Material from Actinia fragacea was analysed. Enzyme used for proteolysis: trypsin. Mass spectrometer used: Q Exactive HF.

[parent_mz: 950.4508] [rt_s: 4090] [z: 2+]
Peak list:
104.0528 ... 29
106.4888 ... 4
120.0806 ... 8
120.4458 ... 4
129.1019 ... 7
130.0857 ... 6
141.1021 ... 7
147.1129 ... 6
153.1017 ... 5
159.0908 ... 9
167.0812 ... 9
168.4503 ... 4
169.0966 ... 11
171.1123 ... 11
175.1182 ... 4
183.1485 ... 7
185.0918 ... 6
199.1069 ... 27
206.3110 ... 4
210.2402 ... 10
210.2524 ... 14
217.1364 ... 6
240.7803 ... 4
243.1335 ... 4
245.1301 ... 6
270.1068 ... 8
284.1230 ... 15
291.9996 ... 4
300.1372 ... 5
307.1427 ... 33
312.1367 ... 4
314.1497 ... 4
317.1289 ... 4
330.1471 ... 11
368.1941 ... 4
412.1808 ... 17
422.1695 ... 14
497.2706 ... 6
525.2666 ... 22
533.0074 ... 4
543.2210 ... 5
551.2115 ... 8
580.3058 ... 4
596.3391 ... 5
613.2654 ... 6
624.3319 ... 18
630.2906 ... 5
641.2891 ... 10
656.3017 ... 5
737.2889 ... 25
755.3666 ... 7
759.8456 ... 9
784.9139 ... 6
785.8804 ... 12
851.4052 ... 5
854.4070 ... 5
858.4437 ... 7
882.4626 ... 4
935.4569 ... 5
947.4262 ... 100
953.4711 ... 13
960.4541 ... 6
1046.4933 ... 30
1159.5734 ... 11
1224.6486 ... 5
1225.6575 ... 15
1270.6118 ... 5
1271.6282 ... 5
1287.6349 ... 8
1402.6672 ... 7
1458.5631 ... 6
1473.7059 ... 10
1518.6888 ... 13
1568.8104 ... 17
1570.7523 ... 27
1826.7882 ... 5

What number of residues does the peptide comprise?
16 residues long.

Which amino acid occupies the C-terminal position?
Residue: lysine (K).

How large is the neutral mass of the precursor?
1898.887 Da, i.e. (m/z − 1.00728) × 2.

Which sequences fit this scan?
TPMPADQIVPIWEDC[Carbamidomethyl]K 99%

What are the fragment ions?
| m/z | ion |
|---|---|
| 104.05 | imm M |
| 129.10 | y1-H2O |
| 130.09 | y1-NH3 |
| 141.10 | internal-PA-CO |
| 147.11 | y1 |
| 159.09 | imm W |
| 169.10 | internal-PA |
| 171.11 | a2 |
| 199.11 | b2 |
| 284.12 | internal-PAD |
| 300.14 | internal-MPA |
| 307.14 | y2 |
| 312.14 | b3-H2O |
| 330.15 | b3 |
| 412.18 | internal-PADQ |
| 422.17 | y3 |
| 525.27 | internal-PADQI |
| 551.21 | y4 |
| 613.27 | b6 |
| 624.33 | internal-PADQIV |
| 641.29 | internal-PIWED |
| 737.29 | y5 |
| 785.88 | y13^2 |
| 851.41 | y14^2 |
| 854.41 | b8 |
| 935.46 | b9-H2O |
| 947.43 | y7 |
| 953.47 | b9 |
| 1046.49 | y8 |
| 1159.57 | y9 |
| 1270.61 | y10-NH3 |
| 1287.63 | y10 |
| 1402.67 | y11 |
| 1473.71 | y12 |
| 1570.75 | y13 |

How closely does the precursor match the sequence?
A theoretical m/z of 950.4526 puts the error at -1.9 ppm.